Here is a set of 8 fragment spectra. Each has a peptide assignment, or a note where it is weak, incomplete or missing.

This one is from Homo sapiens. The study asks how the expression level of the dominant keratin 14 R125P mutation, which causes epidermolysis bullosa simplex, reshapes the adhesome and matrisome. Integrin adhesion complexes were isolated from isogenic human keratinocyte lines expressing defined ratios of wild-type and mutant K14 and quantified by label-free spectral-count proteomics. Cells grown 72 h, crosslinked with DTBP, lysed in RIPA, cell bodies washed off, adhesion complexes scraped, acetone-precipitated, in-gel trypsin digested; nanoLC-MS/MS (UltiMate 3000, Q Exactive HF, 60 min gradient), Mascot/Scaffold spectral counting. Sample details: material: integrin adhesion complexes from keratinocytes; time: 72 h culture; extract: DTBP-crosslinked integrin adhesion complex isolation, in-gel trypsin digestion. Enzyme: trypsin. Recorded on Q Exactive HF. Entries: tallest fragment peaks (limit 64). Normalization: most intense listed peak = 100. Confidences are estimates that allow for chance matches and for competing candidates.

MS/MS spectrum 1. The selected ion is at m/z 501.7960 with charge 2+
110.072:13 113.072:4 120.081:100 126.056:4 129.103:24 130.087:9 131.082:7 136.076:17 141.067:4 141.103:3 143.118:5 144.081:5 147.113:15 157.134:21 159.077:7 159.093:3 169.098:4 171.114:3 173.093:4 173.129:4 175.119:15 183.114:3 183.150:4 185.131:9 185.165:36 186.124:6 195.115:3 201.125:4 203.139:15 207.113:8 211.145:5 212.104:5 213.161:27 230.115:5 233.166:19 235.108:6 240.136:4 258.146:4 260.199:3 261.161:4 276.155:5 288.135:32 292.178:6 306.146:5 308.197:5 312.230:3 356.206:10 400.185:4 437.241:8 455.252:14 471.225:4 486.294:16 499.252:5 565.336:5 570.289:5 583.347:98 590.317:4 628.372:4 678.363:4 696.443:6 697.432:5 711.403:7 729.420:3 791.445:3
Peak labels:
ion	m/z
y2	203.139
b2	213.161
b3	312.230
b6	628.372
b7	729.420
y2-H2O	185.131
b7-H2O	711.403
a2	185.165
Rank 1: LVVSTQTALA
Reliability: moderate

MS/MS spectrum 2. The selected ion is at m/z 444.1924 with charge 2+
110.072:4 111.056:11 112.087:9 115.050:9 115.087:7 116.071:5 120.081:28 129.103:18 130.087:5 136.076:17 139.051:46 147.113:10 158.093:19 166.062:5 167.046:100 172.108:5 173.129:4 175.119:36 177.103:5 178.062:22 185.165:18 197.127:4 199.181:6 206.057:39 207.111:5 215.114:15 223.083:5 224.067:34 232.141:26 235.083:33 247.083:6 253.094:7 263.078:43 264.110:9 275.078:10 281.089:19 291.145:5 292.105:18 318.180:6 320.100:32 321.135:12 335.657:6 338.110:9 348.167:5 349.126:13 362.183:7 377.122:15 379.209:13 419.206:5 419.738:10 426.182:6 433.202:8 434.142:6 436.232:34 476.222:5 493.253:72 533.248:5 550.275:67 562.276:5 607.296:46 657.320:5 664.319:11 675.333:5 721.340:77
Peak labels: no assignments
Rank 1: unassigned

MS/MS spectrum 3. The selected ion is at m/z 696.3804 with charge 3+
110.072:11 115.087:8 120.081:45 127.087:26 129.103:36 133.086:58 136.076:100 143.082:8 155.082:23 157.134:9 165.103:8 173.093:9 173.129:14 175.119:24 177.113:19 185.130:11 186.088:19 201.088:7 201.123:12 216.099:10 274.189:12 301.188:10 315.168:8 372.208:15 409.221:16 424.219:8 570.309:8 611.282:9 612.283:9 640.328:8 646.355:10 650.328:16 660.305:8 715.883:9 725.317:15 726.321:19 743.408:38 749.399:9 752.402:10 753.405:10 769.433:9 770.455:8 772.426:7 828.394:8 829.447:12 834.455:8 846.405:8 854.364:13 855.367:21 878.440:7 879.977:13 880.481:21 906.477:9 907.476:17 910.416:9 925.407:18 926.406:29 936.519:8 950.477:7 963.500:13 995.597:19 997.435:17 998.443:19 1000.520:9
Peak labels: no assignments
Rank 1: none found

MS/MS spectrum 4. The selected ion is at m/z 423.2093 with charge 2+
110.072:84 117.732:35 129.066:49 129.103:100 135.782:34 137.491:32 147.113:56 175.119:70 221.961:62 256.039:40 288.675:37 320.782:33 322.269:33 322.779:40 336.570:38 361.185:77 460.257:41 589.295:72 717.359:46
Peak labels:
ion	m/z
y1	175.119
y3	361.185
y4	460.257
y5	589.295
y6	717.359
b2	129.066
Rank 1: GAQEVGER
Reliability: high

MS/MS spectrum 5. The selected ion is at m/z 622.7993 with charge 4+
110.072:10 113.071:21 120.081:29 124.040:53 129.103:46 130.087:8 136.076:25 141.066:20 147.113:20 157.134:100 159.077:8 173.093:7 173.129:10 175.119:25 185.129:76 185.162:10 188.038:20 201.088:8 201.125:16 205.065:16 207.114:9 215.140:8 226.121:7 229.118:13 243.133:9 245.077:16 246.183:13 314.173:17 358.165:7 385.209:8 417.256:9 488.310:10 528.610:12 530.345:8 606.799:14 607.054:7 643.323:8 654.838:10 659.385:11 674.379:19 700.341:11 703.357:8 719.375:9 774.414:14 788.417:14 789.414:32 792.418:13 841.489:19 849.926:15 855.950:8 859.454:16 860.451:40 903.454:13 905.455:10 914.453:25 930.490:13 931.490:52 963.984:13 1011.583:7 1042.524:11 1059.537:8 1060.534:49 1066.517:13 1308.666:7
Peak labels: no assignments
Rank 1: unassigned

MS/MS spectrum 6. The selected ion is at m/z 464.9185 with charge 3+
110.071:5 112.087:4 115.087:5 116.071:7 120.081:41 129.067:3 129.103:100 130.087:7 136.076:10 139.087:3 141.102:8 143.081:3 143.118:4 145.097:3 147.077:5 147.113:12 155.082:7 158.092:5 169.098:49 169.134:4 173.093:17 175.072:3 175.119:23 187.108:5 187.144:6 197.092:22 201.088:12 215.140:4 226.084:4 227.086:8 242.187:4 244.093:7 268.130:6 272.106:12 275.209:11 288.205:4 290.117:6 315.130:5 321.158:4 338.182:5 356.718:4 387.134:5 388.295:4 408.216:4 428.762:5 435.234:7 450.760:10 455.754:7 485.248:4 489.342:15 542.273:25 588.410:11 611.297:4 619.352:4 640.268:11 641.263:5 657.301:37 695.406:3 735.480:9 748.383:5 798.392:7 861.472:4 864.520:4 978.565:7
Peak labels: no assignments
Rank 1: unidentified

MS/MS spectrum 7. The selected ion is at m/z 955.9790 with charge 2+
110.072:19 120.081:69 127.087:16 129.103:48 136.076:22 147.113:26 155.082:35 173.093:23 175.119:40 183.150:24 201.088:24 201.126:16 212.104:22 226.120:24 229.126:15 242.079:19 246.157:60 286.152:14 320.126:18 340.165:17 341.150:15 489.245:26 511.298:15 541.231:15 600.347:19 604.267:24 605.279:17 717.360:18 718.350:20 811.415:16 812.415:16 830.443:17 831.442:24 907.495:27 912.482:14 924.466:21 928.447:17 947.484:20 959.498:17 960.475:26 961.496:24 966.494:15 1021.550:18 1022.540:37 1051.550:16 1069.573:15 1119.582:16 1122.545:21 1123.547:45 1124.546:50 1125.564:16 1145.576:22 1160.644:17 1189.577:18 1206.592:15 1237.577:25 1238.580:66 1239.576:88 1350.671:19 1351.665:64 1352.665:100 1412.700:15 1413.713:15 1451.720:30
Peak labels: no assignments
Rank 1: no reliable match

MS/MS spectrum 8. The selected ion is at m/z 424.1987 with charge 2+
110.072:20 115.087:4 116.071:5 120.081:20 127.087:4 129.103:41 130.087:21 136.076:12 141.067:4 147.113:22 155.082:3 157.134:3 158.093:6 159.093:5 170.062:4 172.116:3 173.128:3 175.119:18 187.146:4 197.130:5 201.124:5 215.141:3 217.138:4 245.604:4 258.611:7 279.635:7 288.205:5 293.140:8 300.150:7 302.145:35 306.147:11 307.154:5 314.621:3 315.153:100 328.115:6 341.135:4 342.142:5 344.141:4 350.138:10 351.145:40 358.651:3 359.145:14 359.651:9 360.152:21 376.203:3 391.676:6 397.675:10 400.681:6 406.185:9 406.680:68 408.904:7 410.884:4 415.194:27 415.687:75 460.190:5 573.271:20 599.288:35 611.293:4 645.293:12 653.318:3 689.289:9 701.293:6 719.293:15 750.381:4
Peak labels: no assignments
Rank 1: no peptide assigned